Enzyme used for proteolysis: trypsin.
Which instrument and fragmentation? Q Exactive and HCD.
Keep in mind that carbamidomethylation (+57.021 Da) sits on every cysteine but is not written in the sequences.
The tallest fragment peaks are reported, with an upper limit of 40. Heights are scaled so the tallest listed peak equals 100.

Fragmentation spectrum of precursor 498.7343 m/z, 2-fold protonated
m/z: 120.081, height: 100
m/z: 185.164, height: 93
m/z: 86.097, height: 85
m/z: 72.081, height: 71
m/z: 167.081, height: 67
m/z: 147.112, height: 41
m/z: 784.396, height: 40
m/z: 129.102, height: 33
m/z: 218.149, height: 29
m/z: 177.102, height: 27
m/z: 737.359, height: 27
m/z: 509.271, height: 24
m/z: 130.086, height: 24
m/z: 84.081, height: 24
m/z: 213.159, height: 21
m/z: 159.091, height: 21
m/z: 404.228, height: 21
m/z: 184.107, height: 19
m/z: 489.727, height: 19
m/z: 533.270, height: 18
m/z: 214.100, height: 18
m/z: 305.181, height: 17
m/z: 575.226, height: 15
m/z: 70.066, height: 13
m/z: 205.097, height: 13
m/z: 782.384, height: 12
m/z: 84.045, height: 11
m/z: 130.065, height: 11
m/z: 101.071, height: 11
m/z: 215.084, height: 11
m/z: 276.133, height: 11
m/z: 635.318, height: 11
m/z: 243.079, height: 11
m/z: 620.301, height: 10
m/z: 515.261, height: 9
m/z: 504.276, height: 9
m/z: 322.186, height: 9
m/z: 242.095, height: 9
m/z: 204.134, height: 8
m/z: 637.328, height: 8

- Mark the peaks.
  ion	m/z
y1 +K	147.112
y2 +A	218.149
y3 +W	404.228
y4 +E	533.270
y6 +GF	737.359
y1-H2O	129.102
y1-NH3	130.086
y4-H2O	515.261
b2-H2O	242.095
b2-NH3	243.079
b5-H2O	575.226
a1	101.071
p-H2O^2	489.727
Imm-E-H2O	84.045
Imm-K-NH3	84.081
Imm-F	120.081
Imm-W	159.091

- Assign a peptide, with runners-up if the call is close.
  QMGFEWAK - 99%

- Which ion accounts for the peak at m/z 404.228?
  It is y3 at m/z 404.228: the last 3 residues (WAK), charge 1+.